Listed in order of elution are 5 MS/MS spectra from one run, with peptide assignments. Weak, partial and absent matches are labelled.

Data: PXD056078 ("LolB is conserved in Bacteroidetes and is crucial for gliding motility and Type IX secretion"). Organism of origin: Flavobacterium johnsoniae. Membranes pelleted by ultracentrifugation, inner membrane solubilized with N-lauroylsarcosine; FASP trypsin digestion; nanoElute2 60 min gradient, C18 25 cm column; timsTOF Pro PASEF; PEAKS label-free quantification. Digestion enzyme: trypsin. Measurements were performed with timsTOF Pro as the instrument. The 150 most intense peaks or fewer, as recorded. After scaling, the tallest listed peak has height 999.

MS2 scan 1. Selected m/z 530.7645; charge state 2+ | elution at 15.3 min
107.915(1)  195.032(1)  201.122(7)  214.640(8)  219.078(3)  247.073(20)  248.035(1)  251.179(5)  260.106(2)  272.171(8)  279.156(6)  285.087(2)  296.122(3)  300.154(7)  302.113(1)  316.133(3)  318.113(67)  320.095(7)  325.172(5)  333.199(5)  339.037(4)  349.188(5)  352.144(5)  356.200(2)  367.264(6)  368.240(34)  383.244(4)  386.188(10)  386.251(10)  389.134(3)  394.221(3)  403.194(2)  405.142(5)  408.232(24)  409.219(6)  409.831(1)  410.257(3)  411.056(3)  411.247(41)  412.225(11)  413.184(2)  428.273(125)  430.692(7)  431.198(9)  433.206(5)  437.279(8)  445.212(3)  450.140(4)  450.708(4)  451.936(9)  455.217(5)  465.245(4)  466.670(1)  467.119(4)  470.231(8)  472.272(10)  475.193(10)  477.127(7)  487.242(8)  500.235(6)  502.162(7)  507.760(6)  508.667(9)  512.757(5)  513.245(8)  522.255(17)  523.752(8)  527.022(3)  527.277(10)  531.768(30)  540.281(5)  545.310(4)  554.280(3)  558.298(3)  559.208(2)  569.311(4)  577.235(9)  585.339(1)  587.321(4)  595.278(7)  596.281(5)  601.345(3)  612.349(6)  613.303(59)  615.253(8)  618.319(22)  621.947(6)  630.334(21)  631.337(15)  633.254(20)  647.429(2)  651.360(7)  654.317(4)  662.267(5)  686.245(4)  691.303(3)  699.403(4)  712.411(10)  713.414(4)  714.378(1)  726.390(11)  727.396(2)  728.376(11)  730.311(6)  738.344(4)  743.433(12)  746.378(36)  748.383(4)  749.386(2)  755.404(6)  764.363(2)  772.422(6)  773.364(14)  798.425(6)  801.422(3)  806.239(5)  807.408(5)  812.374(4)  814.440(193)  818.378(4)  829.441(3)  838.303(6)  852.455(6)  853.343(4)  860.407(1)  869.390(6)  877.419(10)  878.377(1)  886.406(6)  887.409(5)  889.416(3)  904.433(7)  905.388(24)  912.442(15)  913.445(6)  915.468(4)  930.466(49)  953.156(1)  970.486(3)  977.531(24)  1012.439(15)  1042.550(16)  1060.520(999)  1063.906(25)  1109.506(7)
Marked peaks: nothing assigned
Proposed sequence: unassigned

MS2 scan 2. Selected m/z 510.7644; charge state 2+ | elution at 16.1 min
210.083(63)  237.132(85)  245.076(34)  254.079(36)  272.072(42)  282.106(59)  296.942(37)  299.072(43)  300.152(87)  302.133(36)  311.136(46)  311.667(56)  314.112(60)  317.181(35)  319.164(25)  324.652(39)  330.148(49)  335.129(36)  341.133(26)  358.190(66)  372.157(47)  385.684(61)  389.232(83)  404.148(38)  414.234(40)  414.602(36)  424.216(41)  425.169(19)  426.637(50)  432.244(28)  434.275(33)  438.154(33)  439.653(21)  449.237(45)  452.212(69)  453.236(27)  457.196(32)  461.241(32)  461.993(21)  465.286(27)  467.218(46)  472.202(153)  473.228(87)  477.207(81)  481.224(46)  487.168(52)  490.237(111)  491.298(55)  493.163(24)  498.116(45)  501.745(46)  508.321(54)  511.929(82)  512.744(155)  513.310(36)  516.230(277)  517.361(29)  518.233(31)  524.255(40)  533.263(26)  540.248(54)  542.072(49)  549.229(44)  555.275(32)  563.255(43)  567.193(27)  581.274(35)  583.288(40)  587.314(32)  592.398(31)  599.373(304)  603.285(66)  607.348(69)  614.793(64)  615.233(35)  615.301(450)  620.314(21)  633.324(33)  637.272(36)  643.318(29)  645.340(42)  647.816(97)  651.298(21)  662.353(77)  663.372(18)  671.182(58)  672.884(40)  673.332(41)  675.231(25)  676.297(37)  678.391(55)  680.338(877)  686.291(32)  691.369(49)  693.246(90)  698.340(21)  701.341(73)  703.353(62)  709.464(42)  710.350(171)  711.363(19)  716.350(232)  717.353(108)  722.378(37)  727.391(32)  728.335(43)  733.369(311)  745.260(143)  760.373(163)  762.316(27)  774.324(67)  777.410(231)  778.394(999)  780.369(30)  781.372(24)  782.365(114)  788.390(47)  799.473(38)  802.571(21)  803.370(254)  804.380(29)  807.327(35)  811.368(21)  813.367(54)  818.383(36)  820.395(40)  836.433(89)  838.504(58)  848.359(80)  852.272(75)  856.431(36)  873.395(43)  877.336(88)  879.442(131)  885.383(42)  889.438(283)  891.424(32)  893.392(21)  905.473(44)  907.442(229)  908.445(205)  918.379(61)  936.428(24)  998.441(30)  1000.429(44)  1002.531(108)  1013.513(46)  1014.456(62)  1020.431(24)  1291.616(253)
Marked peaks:
| m/z | ion |
|---|---|
| 319.16 | y3 +DGK |
| 432.24 | y4 +L |
| 620.31 | y6 +TS |
| 778.39 | y8 +GT |
| 907.44 | y9 +E |
| 300.15 | b3 +IEG |
| 302.13 | y3-NH3 |
| 414.23 | y4-H2O |
| 703.35 | y7-H2O |
| 760.37 | y8-H2O |
| 889.44 | y9-H2O |
| 908.45 | y9 isotope |
Proposed sequence: IEGTTSLDGK - tentative

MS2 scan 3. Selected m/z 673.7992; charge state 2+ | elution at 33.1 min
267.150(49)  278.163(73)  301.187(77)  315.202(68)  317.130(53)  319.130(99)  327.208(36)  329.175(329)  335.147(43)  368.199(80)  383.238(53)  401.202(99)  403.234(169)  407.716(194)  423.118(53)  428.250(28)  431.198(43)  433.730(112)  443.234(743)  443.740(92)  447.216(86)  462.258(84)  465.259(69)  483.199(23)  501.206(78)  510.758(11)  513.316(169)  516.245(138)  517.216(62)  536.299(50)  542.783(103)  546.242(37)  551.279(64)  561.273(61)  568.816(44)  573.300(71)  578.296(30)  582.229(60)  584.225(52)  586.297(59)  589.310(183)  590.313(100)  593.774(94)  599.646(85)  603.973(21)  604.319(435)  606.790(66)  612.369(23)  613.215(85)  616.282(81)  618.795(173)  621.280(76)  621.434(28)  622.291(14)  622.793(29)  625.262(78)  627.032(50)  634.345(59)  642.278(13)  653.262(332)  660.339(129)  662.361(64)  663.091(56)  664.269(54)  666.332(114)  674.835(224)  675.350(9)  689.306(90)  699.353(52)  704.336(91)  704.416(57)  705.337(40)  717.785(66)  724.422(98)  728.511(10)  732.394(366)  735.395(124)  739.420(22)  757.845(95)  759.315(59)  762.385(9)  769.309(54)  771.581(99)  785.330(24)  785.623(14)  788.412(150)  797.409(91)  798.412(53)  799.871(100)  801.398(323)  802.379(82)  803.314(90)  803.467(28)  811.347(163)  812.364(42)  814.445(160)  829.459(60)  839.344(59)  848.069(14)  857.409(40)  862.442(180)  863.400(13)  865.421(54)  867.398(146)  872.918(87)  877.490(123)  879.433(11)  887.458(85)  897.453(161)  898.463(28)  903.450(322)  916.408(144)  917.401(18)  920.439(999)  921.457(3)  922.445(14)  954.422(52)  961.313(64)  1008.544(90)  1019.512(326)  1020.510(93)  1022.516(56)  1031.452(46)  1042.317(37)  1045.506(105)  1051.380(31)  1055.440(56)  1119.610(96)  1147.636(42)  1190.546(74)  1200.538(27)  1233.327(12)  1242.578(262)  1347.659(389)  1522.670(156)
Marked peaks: nothing assigned
Proposed sequence: no confident match

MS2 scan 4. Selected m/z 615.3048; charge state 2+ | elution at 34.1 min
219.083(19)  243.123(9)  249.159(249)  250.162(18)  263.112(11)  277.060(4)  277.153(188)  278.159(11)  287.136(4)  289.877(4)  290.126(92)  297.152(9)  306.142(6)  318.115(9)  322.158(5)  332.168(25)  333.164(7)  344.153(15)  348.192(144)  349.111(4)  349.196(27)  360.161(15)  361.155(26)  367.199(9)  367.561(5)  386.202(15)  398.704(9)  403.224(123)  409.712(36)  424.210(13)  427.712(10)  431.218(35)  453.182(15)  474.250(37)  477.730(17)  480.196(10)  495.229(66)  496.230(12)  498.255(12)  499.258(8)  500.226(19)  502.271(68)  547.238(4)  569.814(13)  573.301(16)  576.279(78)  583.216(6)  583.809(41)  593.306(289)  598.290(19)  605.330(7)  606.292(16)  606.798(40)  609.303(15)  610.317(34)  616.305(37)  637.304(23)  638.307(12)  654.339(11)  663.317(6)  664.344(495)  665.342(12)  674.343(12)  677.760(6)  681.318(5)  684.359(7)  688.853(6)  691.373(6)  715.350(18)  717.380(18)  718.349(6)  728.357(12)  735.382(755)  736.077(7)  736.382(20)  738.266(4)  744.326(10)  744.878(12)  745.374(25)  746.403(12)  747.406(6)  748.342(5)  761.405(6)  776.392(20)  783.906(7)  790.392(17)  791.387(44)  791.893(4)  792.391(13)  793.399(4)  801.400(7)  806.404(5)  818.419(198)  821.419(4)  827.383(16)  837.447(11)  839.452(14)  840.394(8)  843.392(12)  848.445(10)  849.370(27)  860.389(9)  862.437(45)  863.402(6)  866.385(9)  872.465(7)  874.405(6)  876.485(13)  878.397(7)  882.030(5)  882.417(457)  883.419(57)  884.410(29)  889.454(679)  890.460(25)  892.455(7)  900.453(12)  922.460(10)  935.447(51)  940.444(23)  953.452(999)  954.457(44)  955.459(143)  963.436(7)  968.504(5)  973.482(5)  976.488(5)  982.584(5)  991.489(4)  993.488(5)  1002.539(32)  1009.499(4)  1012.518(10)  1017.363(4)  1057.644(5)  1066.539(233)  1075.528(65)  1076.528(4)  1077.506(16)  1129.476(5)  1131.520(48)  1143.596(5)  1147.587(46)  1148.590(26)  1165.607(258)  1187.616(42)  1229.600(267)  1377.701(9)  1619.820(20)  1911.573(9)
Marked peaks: nothing assigned
Proposed sequence: none found

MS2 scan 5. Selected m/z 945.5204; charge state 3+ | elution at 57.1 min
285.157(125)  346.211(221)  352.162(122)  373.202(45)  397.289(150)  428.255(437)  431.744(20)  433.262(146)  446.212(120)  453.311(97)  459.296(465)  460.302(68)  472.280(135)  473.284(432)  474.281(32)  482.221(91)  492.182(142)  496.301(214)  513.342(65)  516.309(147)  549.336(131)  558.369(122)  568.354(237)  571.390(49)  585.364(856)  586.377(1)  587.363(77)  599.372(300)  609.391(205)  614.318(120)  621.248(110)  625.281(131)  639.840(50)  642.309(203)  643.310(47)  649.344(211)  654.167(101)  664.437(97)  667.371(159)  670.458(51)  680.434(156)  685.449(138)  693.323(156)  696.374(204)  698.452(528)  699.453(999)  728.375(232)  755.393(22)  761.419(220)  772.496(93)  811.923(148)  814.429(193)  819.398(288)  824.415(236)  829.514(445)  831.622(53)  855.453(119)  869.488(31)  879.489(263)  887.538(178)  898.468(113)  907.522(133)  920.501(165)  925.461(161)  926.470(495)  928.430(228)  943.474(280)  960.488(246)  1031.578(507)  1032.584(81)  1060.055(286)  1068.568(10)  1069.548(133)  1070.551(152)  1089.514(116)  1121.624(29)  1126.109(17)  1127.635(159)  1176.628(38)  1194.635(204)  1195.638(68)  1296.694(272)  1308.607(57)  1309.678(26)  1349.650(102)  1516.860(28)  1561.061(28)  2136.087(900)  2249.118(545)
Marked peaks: nothing assigned
Proposed sequence: no peptide assigned
Several fragments fit a peptide of similar m/z: LVTSALIPNTDITSLTYSNGSLIIGAAK/3 at m/z 945.19, with y4 346.21, y5 459.30, b5 472.28, b6 585.36, y8 772.50, y9 829.51